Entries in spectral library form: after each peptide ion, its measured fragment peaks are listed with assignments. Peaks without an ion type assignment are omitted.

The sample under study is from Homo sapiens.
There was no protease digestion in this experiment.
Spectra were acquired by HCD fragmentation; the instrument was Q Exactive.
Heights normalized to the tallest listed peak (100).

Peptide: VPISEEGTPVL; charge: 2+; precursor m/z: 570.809
132.102 (75%) = y1
169.133 (53%) = a2
173.128 (7%) = internal IS-28
183.113 (5%) = internal IS-18
183.149 (9%) = internal PI-28
197.128 (59%) = b2
201.123 (16%) = internal IS
211.144 (9%) = internal PI
217.082 (7%) = internal SE
231.170 (6%) = y2
310.213 (5%) = b3
328.222 (30%) = y3
427.218 (9%) = internal PISE
526.286 (7%) = b5
556.259 (11%) = internal PISEE
655.324 (12%) = b6
694.340 (6%) = b7-18
712.350 (16%) = b7
785.400 (12%) = a8
795.386 (100%) = b8-18
813.397 (66%) = b8
1009.519 (9%) = b10
Posterior probability: 0.99

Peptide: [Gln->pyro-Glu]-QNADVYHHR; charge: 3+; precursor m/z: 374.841
136.075 (87%) = immonium Y
175.119 (100%) = y1
209.056 (21%) = b2-17
225.122 (57%) = y3^2
226.082 (38%) = b2
306.654 (57%) = y4^2
312.178 (66%) = y2
356.188 (53%) = y5^2
413.701 (36%) = y6^2
449.239 (76%) = y3
612.300 (53%) = y4
Posterior probability: 0.99